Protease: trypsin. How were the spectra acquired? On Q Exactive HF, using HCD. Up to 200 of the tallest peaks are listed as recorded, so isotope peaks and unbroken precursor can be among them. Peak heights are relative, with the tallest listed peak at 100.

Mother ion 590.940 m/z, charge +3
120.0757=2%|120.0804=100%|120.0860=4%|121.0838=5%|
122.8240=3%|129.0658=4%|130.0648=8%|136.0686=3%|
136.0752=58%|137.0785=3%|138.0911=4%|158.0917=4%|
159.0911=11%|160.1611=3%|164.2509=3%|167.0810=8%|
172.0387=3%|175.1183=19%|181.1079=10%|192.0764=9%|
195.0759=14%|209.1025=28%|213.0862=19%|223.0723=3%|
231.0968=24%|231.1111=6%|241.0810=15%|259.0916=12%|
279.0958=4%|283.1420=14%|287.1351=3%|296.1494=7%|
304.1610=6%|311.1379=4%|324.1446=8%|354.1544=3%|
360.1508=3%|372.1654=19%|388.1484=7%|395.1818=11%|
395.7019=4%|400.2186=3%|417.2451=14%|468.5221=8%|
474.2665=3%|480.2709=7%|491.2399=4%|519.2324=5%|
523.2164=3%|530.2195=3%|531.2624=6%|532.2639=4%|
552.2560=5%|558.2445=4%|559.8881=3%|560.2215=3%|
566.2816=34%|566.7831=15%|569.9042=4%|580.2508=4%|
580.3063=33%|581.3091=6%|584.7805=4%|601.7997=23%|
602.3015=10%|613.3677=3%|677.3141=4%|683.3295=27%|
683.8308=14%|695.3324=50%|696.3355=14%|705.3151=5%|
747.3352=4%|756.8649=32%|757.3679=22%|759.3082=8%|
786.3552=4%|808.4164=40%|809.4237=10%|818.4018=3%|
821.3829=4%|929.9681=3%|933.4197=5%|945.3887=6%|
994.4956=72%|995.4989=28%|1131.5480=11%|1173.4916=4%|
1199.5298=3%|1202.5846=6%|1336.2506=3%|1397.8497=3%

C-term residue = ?
Arginine [R].

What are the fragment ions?
175.1183 = y(1) +R, 304.1610 = y(2) +E, 417.2451 = y(3) +I, 580.3063 = y(4) +Y, 695.3324 = y(5) +D, 808.4164 = y(6) +I, 994.4956 = y(7) +W, 1131.5480 = y(8) +H, 566.2816 = y(8) 2+, 1202.5846 = y(9) +A, 601.7997 = y(9) 2+, 683.3295 = y(10) 2+ +Y, 756.8649 = y(11) 2+ +F, 821.3829 = y(12) 2+ +E, 259.0916 = b(2) +EE, 158.0917 = y(1)-NH3, 287.1351 = y(2)-NH3, 400.2186 = y(3)-NH3, 241.0810 = b(2)-H2O, 388.1484 = b(3)-H2O, 759.3082 = b(6)-H2O, 945.3887 = b(7)-H2O, 1173.4916 = b(9)-H2O, 231.0968 = a(2), 181.1079 = internal AH-CO, 209.1025 = internal AH, 279.0958 = internal DY, 283.1420 = internal FY-CO, 296.1494 = internal HW-CO, 311.1379 = internal FY, 324.1446 = internal HW, 372.1654 = internal YAH, 395.1818 = internal AHW, 519.2324 = internal FYAH, 552.2560 = internal HWID, 558.2445 = internal YAHW, 120.0804 = imm F, 136.0752 = imm Y, 159.0911 = imm W, 121.0838 = imm F isotope, 137.0785 = imm Y isotope, 566.7831 = y(8) 2+ isotope, 581.3091 = y(4) isotope, 602.3015 = y(9) 2+ isotope, 683.8308 = y(10) 2+ isotope, 696.3355 = y(5) isotope, 757.3679 = y(11) 2+ isotope, 809.4237 = y(6) isotope, 995.4989 = y(7) isotope

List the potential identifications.
1) EEFYAHWIDYIER, very high

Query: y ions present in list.
y1, y2, y3, y4, y5, y6, y7, y8, y9, y10, y11 and y12.

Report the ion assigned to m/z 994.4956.
At m/z 994.4956: y(7), corresponding to the last 7 residues (WIDYIER), charge 1+.

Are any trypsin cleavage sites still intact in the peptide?
No missed sites.